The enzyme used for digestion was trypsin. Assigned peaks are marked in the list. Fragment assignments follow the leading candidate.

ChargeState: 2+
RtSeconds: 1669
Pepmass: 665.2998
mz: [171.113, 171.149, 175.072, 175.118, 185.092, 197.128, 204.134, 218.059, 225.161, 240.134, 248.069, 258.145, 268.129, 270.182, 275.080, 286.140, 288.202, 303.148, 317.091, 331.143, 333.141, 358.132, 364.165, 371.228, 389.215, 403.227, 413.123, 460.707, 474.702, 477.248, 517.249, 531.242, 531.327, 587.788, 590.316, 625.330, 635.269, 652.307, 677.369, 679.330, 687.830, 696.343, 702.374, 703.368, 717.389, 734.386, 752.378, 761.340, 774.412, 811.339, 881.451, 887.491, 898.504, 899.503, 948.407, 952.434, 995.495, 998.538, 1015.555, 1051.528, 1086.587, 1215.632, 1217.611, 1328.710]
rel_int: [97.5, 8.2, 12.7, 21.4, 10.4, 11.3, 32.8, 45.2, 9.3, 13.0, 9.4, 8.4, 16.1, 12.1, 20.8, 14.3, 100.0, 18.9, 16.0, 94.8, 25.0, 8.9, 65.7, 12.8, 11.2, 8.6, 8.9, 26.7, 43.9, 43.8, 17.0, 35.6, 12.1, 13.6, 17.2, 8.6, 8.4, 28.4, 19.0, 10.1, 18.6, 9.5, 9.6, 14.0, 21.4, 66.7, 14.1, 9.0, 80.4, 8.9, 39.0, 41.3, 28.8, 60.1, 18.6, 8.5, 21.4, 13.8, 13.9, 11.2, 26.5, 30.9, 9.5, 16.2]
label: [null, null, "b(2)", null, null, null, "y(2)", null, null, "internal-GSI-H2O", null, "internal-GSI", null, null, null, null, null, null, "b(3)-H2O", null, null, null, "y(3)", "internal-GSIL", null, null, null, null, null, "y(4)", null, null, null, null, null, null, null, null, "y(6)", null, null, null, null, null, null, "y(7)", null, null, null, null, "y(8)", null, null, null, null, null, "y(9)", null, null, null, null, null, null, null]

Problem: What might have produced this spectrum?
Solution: SSC(+57.02)NFGSILC(+57.02)GK - confident, 99%
Further peaks fit a co-eluting peptide: C(+57.02)GLVPVLAENQK (2+), giving 218.059 (b(2)) | 331.143 (b(3)) | 389.215 (y(3)) | 702.374 (y(6)) | 898.504 (y(8))